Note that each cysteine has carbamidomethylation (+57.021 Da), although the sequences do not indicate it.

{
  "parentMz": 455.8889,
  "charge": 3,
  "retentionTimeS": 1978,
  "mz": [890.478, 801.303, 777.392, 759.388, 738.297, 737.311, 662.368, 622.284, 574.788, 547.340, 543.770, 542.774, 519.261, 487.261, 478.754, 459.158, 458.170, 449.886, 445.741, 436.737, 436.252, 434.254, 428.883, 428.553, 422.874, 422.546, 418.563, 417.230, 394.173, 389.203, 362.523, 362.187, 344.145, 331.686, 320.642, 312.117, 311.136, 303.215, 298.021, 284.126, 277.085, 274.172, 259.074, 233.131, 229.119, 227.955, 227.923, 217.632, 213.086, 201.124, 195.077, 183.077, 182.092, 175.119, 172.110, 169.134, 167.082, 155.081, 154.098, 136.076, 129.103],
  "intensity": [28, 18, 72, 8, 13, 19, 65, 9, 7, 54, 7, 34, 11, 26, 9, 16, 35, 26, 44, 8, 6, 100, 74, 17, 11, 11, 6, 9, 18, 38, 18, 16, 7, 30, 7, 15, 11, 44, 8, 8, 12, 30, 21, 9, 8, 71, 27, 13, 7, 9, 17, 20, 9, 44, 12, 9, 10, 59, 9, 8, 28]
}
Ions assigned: 172.11 = a2, 175.12 = y1, 182.09 = b2-H2O, 183.08 = b2-NH3, 201.12 = int LD-CO, 217.63 = y3(2+), 229.12 = int LD, 259.07 = int EM(ox)-H2O, 274.17 = y4(2+), 277.09 = int EM(ox), 303.22 = y2, 311.14 = b3-H2O, 312.12 = b3-NH3, 331.69 = y5(2+), 344.15 = int LDD, 389.20 = y6(2+), 417.23 = y3-NH3, 434.25 = y3, 436.74 = y7-H2O(2+), 445.74 = y7(2+), 449.89 = precursor-H2O(3+), 458.17 = b4-H2O, 459.16 = b4-NH3, 487.26 = y8-CH4SO(2+), 519.26 = y8(2+), 547.34 = y4, 662.37 = y5, 759.39 = y6-H2O, 777.39 = y6, 801.30 = b7-H2O, 890.48 = y7
Proposed peptide: QAEM(ox)LDDLMKR
Estimated confidence: 99%
Runners-up: none close
Precursor mass error: +1.5 ppm | Cleavages seen: 8 of 10 | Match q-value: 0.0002 | Organism: Heterocephalus glaber | Residues the ladder does not order: Q1-E3

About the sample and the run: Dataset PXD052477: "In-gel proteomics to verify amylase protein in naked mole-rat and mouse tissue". Species listed for the study: Mus musculus and Heterocephalus glaber. Recorded for this sample: extract: in-gel tryptic digest. Protein digestion was performed with trypsin. Note that the data were acquired on Orbitrap Exploris 480 with HCD fragmentation.